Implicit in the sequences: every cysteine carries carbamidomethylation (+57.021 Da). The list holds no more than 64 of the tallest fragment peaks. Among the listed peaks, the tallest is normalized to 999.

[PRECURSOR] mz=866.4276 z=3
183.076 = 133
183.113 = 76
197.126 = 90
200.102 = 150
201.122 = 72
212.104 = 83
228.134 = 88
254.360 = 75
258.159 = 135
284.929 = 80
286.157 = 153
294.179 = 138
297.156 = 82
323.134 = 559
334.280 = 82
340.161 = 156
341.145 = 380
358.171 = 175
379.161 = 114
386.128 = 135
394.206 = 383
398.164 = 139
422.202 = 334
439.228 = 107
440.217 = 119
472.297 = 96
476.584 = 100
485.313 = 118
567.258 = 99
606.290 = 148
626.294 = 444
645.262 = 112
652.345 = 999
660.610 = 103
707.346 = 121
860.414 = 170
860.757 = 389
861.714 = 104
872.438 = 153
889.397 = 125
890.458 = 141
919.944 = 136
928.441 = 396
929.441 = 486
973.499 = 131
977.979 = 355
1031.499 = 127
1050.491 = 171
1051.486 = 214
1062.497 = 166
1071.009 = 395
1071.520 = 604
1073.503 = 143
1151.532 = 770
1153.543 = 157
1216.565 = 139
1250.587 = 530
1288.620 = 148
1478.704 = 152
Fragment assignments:
mz,ion
183.076,b2-NH3
183.113,TV-H2O internal
200.102,b2
201.122,TV internal
228.134,NI internal
258.159,VW-CO internal
286.157,VW internal
294.179,y2
340.161,b4-H2O
341.145,b4-NH3
358.171,b4
379.161,NTY internal
439.228,b5-H2O
440.217,b5-NH3
567.258,y10-H2O^2
626.294,b6-NH3
652.345,y6
860.414,precursor-H2O^3
860.757,precursor-NH3^3
872.438,y8-H2O
890.458,y8
919.944,y16-NH3^2
928.441,y16^2
977.979,y17^2
1050.491,y9
1051.486,y9 isotope
1062.497,y18-NH3^2
1071.009,y18^2
1071.520,y18^2 isotope
1151.532,y10
1216.565,b11-H2O
1250.587,y11
Likeliest peptide: QAGTVWVNTYNIVTCHTPFGGFK
Assignment confidence: very high
PTMs: only the fixed ones
Elemental formula: C119H173N31O33S
Cleavages seen: 11 of 22
From protein: Aldehyde dehydrogenase X, mitochondrial (ALDH1B1, P30837)
Location: 464-486
Order taken from the database: Q1-A2, G3-T4, N8-I12, H16-T17, P18-G21, F22-K23

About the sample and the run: The origin of the sample is Homo sapiens. Conditions of this sample: strain: LoVo. Fragmentation used: HCD.